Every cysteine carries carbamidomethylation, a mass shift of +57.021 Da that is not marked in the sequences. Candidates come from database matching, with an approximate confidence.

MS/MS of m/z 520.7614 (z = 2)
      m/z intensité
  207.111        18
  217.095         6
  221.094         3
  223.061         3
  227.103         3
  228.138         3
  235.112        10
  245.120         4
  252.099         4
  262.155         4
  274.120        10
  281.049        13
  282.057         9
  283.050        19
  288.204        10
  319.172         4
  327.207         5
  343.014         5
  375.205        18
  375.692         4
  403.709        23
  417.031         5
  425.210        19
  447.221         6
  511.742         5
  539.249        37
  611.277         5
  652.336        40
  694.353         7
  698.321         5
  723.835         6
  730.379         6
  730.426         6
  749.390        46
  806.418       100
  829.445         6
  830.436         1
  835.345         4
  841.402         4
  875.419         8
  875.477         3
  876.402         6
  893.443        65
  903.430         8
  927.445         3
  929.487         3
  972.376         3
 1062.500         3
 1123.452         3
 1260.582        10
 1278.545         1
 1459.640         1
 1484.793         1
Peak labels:
y2 +SR	262.155
y3 +Y	425.210
y4 +N	539.249
y5 +L	652.336
y6 +P	749.390
y6++	375.205
y7 +G	806.418
y7++	403.709
y8 +S	893.443
y8++	447.221
b2 +FS	235.112
y2-NH3	245.120
y8-H2O	875.419
y8-NH3	876.402
b2-H2O	217.095
b3-H2O	274.120
a2	207.111
Leading candidate: FSGPLNYSR (0.99)
Mods: none; Chemical formula: C47H69N13O14; Precursor mass error: -0.4 ppm; Bond coverage: 7 of 8; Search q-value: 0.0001

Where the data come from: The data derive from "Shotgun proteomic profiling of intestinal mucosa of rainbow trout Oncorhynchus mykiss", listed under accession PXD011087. The sample material stems from Oncorhynchus mykiss. The sample: material: posterior intestinal mucosa; treatment: Yersinia ruckeri biotype 1 (CSF007-82) bath exposure; time: 3 days post exposure; extract: FASP tryptic digest. Digested with trypsin. Acquisition instrument: TripleTOF 5600.